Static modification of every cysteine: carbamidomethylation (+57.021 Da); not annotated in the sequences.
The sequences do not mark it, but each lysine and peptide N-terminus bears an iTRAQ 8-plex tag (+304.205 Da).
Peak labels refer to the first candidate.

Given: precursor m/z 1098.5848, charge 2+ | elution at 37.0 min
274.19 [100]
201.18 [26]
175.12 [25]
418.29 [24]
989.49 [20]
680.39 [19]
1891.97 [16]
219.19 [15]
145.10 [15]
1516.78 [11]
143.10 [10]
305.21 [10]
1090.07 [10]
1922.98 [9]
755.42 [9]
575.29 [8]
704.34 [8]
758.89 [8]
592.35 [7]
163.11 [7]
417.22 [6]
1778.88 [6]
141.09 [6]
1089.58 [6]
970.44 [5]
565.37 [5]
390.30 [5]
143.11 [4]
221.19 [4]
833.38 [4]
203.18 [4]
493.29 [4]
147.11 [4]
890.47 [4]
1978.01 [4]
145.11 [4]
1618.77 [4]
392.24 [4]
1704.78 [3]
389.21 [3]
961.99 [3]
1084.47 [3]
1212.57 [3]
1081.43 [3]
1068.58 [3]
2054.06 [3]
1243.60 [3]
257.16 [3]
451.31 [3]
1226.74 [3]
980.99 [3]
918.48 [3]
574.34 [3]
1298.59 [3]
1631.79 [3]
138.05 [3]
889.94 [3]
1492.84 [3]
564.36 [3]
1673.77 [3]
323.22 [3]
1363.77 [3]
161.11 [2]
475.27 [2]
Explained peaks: y_1 +R (175.12); y_2 +V (274.19); y_3 +D (389.21); y_4 +W (575.29); y_5 +E (704.34); y_6 +E (833.38); y_7 +H (970.44); y_8 +N (1084.47); y_9 +K (1516.78); y_9++ (758.89); y_10 +D (1631.79); y_11 +F (1778.88); y_11++ (889.94); b_1 +L (418.29); b_2 +F (565.37); b_3 +D (680.39); b_5 +KN (1226.74); b_6 +H (1363.77); b_7 +E (1492.84); b_10 +EWD (1922.98); b_10++ (961.99); y_2-NH3 (257.16); a_1 (390.30); precursor-H2O++ (1089.58); precursor-NH3++ (1090.07)
Match: LFDKNHEEWDVR
Estimated probability: 99%
Molecular formula: C85[13C]14H150N26[15N]2O28; Error: -1.6 ppm; Intensity explained: 54%; Backbone bonds with an ion: 11 of 11; Species: Penaeus vannamei; Order taken from the database: none

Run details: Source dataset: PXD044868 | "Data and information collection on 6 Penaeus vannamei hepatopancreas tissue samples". The analysed material came from Penaeus vannamei. Conditions of this sample: material: hepatopancreas; treatment: white spot syndrome virus infection; time: 12 h post infection. Digestion of the proteins employed trypsin. Mass spectrometer used: Q Exactive HF.